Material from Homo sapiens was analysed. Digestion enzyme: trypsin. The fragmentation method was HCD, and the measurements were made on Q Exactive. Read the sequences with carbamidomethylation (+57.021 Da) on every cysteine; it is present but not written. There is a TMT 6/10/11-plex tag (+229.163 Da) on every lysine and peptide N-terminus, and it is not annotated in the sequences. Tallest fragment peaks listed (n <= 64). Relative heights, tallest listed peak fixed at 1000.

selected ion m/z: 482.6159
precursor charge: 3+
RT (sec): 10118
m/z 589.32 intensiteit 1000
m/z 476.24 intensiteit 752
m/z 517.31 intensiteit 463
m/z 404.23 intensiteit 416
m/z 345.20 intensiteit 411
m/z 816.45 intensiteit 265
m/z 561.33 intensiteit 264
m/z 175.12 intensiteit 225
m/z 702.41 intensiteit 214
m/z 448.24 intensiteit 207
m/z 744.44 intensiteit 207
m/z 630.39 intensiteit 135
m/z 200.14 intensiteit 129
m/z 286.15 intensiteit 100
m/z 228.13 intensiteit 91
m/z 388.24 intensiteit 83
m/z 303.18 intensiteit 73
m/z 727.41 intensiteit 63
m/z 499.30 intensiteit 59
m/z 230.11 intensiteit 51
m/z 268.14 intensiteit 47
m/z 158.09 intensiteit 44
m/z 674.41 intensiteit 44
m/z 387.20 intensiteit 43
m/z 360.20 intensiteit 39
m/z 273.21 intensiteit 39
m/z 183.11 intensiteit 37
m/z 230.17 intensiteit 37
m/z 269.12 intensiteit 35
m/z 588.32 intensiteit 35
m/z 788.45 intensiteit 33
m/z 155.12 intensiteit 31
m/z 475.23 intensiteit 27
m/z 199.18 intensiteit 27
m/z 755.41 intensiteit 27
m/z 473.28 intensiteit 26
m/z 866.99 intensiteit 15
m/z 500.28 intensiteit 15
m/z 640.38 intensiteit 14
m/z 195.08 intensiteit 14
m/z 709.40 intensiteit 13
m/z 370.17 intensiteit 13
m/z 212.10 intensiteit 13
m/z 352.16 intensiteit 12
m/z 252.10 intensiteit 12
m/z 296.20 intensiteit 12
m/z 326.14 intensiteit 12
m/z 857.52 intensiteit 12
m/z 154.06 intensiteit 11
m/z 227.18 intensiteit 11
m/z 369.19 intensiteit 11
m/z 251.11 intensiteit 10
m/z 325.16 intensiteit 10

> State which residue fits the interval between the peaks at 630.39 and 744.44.
The gap amounts to 114.05; the matching residue is asparagine (N) at residue mass 114.04.

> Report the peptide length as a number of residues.
10 residues.

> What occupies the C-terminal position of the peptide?
R, that is, arginine.

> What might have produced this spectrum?
DMLINILTQR
Est. probability: 99%

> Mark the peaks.
158.09 -> y1-17, 175.12 -> y1, 199.18 -> int(LI-28), 200.14 -> int(IN-28), 212.10 -> int(TQ-18), 227.18 -> int(LI), 228.13 -> int(IN), 230.11 -> int(TQ), 230.17 -> intact tag, 286.15 -> y2-17, 303.18 -> y2, 345.20 -> b1, 387.20 -> y3-17, 404.23 -> y3, 448.24 -> a2, 476.24 -> b2, 499.30 -> y4-18, 500.28 -> y4-17, 517.31 -> y4, 561.33 -> a3, 589.32 -> b3, 630.39 -> y5, 674.41 -> a4, 702.41 -> b4, 727.41 -> y6-17, 744.44 -> y6, 788.45 -> a5, 816.45 -> b5, 857.52 -> y7

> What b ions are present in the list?
b1, b2, b3, b4 and b5.

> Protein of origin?
Annexin A10 (ANXA10, Q9UJ72), residues 38 to 47.

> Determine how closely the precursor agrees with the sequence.
The calculated m/z equals 482.6164; accordingly, the error equals -1.1 ppm.